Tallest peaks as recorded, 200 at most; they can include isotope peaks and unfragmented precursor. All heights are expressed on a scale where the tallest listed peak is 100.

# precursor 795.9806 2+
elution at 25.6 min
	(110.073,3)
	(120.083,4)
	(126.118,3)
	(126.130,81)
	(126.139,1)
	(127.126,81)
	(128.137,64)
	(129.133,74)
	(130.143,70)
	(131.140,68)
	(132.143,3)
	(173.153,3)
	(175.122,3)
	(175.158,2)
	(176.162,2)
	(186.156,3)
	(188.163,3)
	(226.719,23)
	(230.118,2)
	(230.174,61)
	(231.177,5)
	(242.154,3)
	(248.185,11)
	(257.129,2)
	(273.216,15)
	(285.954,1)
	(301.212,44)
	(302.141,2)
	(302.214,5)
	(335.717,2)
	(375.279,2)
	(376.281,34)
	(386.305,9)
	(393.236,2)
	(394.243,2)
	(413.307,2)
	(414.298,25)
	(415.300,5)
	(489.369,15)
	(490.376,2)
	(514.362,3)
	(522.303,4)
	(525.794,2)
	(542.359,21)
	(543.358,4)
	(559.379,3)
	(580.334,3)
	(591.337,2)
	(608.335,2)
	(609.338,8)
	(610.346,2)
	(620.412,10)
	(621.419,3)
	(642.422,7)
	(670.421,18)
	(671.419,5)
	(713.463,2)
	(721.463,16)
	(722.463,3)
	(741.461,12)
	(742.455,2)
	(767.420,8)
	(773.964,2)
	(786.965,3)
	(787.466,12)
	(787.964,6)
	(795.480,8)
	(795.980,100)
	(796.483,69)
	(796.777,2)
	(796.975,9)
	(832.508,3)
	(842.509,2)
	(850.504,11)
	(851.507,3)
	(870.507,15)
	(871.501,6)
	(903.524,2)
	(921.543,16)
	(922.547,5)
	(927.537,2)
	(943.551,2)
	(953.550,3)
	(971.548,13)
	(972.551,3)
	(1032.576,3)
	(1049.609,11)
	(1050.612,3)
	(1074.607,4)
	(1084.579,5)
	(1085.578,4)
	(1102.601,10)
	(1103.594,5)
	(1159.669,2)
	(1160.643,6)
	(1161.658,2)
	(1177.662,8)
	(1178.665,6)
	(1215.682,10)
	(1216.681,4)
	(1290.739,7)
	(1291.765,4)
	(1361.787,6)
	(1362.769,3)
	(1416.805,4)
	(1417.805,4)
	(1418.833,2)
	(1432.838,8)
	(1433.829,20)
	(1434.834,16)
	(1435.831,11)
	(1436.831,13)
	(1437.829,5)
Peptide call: [TMT6plex]-AIQQAETMIK[TMT6plex]
How sure: near certain
Could also be: nothing close
Modified residues: a TMT 6/10/11-plex tag on the N-terminus and a TMT 6/10/11-plex tag on K10; Calculated monoisotopic mass: 1589.9217 Da; Precursor mass error: +15.7 ppm; Matched intensity: 84%; Residues whose order the peaks leave open: none
Annotated peaks: y1 = 376.281, y2 = 489.369, y3 = 620.412, y4 = 721.463, y5 = 850.504, y6 = 921.543, y7 = 1049.609, y8 = 1177.662, y9 = 1290.739, b1 = 301.212, b2 = 414.298, b3 = 542.359, b4 = 670.421, b5 = 741.461, b6 = 870.507, b7 = 971.548, b8 = 1102.601, b9 = 1215.682, y6-H2O = 903.524, y7-NH3 = 1032.576, y8-H2O = 1159.669, y8-NH3 = 1160.643, y8-H2O++ = 580.334, b7-H2O = 953.550, b8-H2O = 1084.579, a1 = 273.216, a2 = 386.305, a3 = 514.362, a4 = 642.422, a5 = 713.463, a6 = 842.509, a7 = 943.551, a8 = 1074.607, precursor-H2O++ = 786.965, precursor-NH3++ = 787.466, precursor++ = 795.980, internal IQ = 242.154, internal QQ = 257.129, internal AET = 302.141, cleaved tag = 230.174, reporter = 126.118, reporter = 126.130, reporter = 127.126, reporter = 128.137, reporter = 129.133, reporter = 130.143, reporter = 131.140, reporter iso1 = 132.143, cleaved tag iso1 = 231.177, b1 iso1 = 302.214, b2 iso1 = 415.300, y2 iso1 = 490.376, b3 iso1 = 543.358, y3 iso1 = 621.419, b4 iso1 = 671.419, y4 iso1 = 722.463, b5 iso1 = 742.455, precursor-NH3++ iso1 = 787.964, precursor++ iso1 = 796.483, precursor++ iso2 = 796.975, y5 iso1 = 851.507, b6 iso1 = 871.501, y6 iso1 = 922.547, b7 iso1 = 972.551, y7 iso1 = 1050.612, b8-H2O iso1 = 1085.578, b8 iso1 = 1103.594, y8-NH3 iso1 = 1161.658, y8 iso1 = 1178.665, b9 iso1 = 1216.681

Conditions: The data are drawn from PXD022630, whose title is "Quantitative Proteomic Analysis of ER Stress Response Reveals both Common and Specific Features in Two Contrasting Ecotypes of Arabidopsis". The origin of the sample is Arabidopsis thaliana. Peptides were generated by digestion with trypsin. Precursors were fragmented using HCD; instrument: Q Exactive.